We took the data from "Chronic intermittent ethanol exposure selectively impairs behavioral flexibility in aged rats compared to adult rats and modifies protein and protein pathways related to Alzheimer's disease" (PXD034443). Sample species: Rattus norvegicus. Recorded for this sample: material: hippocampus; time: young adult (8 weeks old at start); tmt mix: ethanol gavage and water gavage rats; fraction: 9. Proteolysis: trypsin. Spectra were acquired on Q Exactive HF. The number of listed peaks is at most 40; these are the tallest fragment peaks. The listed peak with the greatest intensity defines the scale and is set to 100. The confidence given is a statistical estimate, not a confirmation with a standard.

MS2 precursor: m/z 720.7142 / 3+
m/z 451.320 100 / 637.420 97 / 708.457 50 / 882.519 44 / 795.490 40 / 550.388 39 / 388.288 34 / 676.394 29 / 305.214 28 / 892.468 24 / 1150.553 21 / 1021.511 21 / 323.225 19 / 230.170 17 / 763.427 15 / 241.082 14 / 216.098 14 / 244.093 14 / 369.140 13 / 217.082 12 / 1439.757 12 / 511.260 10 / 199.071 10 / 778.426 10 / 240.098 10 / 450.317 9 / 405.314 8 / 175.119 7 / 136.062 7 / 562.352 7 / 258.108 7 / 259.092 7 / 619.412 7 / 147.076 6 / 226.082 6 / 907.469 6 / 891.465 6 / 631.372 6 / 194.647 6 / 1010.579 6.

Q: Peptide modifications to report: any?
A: Yes, a TMTpro tag on K3 and a TMTpro tag on K14.

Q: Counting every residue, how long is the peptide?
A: 14 residues in total.

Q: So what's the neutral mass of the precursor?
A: 2159.121 Da, where the mass equals 3 times (m/z − 1.00728).

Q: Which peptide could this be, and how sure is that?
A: NEK[+304.2071]SEEEQSSASVK[+304.2071]
Est. probability: 0.99

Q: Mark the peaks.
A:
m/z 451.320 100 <y1> / 637.420 97 <y3> / 708.457 50 <y4> / 882.519 44 <y6> / 795.490 40 <y5> / 550.388 39 <y2> / 388.288 34 <?> / 676.394 29 <b3> / 305.214 28 <whole tag> / 892.468 24 <b5> / 1150.553 21 <b7> / 1021.511 21 <b6> / 323.225 19 <?> / 230.170 17 <?> / 763.427 15 <b4> / 241.082 14 <int. EE-H2O> / 216.098 14 <a2> / 244.093 14 <b2> / 369.140 13 <?> / 217.082 12 <int. SE> / 1439.757 12 <?> / 511.260 10 <b6++> / 199.071 10 <int. SE-H2O> / 778.426 10 <int. EK[+304.2071]SE> / 240.098 10 <int. EQ-H2O> / 450.317 9 <?> / 405.314 8 <?> / 175.119 7 <?> / 136.062 7 <?> / 562.352 7 <int. EK[+304.2071]> / 258.108 7 <int. EQ> / 259.092 7 <int. EE> / 619.412 7 <y3-H2O> / 147.076 6 <?> / 226.082 6 <b2-H2O> / 907.469 6 <?> / 891.465 6 <?> / 631.372 6 <?> / 194.647 6 <?> / 1010.579 6 <y7>.

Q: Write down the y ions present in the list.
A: y1, y2, y3, y4, y5, y6 and y7.